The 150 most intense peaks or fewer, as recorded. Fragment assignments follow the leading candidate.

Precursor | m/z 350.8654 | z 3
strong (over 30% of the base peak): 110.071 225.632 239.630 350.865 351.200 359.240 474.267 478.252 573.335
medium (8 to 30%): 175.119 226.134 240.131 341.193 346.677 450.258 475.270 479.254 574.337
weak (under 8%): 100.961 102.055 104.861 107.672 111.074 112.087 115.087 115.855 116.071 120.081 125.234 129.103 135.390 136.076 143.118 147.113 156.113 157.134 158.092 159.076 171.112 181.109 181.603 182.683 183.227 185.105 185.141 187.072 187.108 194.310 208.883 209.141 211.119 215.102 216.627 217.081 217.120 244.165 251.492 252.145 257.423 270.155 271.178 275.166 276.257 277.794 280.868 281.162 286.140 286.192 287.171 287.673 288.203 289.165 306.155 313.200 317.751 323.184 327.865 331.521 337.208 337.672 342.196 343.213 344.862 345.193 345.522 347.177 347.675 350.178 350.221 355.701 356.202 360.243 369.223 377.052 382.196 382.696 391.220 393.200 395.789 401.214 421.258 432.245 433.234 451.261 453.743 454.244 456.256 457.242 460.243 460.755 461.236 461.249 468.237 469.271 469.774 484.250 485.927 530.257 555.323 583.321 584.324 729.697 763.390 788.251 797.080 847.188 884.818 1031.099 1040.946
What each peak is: y1 at 175.119, y2 at 288.203, y3 at 359.240, y4 at 474.267, y5 at 573.335, y5++ at 287.171, y6++ at 355.701, y7++ at 391.220, y8++ at 469.271, b2 at 270.155, b3 at 341.193, b4 at 478.252, b4++ at 239.630, b5++ at 289.165, b6++ at 346.677, b7 at 763.390, b7++ at 382.196, y1-NH3 at 158.092, y2-NH3 at 271.178, y4-H2O at 456.256, y4-NH3 at 457.242, y5-H2O at 555.323, y8-NH3++ at 460.755, b2-H2O at 252.145, b3-H2O at 323.184, b4-H2O at 460.243, b6-H2O++ at 337.672, a3 at 313.200, a4 at 450.258, p-H2O+++ at 344.862, p-NH3+++ at 345.193, p+++ at 350.865, int. DA-CO at 159.076, int. DA at 187.072, int. VD-CO at 187.108, int. VD at 215.102, int. VDA at 286.140, imm H at 110.071, imm R-NH3 at 112.087, imm H M+1 at 111.074, b4++ M+1 at 240.131, y5++ M+1 at 287.673, b3 M+1 at 342.196, b6++ M+1 at 347.177, b6++ M+2 at 347.675, p+++ M+1 at 351.200, y6++ M+1 at 356.202, y3 M+1 at 360.243, b7++ M+1 at 382.696, a4 M+1 at 451.261, b4-H2O M+1 at 461.249, y8++ M+1 at 469.774, y4 M+1 at 475.270, b4 M+1 at 479.254, y5 M+1 at 574.337
Peptide: (+42.01)-ARAHVDALR
ID confidence: 99%
PTMs: acetylation on the N-terminus
Molecular formula: C44H75N17O13
Monoisotopic mass: 1049.5730 Da
Source protein: Apolipoprotein A-I (APOA1, P02647)
Residues: 176-184
Neutral mass: 1049.574 Da

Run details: The sample originates from Homo sapiens. The protein sample was treated with trypsin for digestion. The technique used to fragment the peptides was HCD.